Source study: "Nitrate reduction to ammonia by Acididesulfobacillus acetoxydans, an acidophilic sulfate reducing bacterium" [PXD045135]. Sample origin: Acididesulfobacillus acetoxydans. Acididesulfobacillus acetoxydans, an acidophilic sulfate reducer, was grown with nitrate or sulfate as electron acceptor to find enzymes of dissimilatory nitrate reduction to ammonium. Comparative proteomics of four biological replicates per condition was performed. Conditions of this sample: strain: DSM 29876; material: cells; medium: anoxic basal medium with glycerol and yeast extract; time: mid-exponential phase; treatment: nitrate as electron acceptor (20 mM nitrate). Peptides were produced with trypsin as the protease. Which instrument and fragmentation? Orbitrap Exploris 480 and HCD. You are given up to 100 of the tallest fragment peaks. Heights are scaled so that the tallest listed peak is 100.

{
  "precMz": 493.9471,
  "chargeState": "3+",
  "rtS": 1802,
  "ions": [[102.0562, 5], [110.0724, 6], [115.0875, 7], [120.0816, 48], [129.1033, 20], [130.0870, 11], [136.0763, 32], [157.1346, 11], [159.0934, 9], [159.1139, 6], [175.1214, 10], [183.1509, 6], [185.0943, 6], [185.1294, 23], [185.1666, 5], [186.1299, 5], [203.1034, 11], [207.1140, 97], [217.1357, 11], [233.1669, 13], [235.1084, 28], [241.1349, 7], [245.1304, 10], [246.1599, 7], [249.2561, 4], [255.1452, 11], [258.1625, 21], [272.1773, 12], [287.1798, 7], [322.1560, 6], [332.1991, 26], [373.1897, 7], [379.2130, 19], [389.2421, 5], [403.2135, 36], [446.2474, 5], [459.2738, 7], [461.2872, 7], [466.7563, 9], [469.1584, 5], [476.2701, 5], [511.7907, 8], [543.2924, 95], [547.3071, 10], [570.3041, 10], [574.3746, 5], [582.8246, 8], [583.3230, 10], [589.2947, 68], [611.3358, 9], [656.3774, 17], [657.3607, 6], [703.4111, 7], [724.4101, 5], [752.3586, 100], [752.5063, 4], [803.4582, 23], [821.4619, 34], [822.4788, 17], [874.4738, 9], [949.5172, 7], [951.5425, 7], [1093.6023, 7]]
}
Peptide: TTIAAAFTELASRK (confidence 0.90)
Modified residues: none | Error: +6.9 ppm | Backbone bonds with an ion: 8 of 13 | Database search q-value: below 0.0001 | Taxon: Acididesulfobacillus acetoxydans | Precursor neutral mass: 1478.819 Da
Peaks accounted for: imm. E 102.0562 | imm. F 120.0816 | y1-H2O 129.1033 | y1-NH3 130.0870 | b2-H2O 185.0943 | b2 203.1034 | y4 461.2872 | y8++ 476.2701 | y9++ 511.7907 | y10++ 547.3071 | y5 574.3746 | y11++ 582.8246 | y11++ isotope 583.3230 | y6 703.4111 | y8 951.5425 | y10 1093.6023